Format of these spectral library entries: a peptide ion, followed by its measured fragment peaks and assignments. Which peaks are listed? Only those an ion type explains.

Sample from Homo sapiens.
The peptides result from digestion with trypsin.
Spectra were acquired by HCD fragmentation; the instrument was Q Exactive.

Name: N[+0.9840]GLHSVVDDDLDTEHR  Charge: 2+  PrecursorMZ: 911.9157
110.072;10000 "H immonium"
175.119;3050 "y1"
207.088;455 "internal HS-H2O"
225.098;1210 "internal HS"
312.179;2986 "y2"
324.169;495 "internal HSV"
395.202;1906 "a4"
423.198;1837 "b4"
424.194;383 "y3-NH3"
482.234;481 "a5"
492.218;1274 "b5-H2O"
510.230;2269 "b5"
542.267;2903 "y4"
591.288;1696 "b6-H2O"
609.297;531 "b6"
760.338;1286 "y13-H2O++"
769.343;2962 "y13++"
770.368;1619 "y6"
885.399;1574 "y7"
902.915;1445 "precursor-H2O++"
1000.429;3106 "y8"
1115.458;4365 "y9"
1214.523;4550 "y10"
1313.583;2071 "y11"
1400.626;4055 "y12"
Confidence: fairly confident